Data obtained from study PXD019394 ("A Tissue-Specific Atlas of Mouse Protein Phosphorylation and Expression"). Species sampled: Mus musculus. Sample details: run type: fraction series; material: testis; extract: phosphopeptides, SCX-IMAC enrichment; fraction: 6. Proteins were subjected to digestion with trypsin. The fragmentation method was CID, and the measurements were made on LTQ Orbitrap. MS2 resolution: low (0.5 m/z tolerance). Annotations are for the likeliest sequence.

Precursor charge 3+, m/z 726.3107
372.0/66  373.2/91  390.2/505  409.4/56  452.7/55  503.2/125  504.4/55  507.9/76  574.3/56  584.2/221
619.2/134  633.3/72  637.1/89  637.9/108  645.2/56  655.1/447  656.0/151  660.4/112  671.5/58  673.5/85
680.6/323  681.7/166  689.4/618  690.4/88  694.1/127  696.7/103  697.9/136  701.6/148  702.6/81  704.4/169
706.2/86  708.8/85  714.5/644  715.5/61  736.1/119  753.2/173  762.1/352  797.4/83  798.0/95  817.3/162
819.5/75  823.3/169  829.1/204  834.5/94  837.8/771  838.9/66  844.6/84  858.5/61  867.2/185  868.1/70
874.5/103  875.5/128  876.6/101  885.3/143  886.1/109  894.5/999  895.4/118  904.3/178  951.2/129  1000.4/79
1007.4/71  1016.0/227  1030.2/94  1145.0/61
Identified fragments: 390.2 (y3), 503.2 (y4), 689.4 (y5), 817.3 (y6), 409.4 (y6 2+), 904.3 (y7), 452.7 (y7 2+), 574.3 (y9 2+), 762.1 (y12 2+), 797.4 (y13 2+), 584.2 (b5), 655.1 (b6), 867.2 (b8), 1030.2 (b9), 680.6 (b12 2+), 837.8 (b14 2+), 894.5 (b15 2+), 951.2 (b16 2+), 1016.0 (b17 2+), 372.0 (y3-H2O), 885.3 (b15-H2O 2+), 637.1 (b11 2+ or b6-H2O), 504.4 (y4 M+1), 690.4 (y5 M+1), 868.1 (b8 M+1)
Potential peptides:
* YTM(+15.99)GDAPDYDQSQWLNEK	0.99
Modified residues: oxidation on M3
Precursor error: +2.2 ppm
Matched intensity: 57%
Bond coverage: 11 of 17
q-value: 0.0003
Taxon: Mus musculus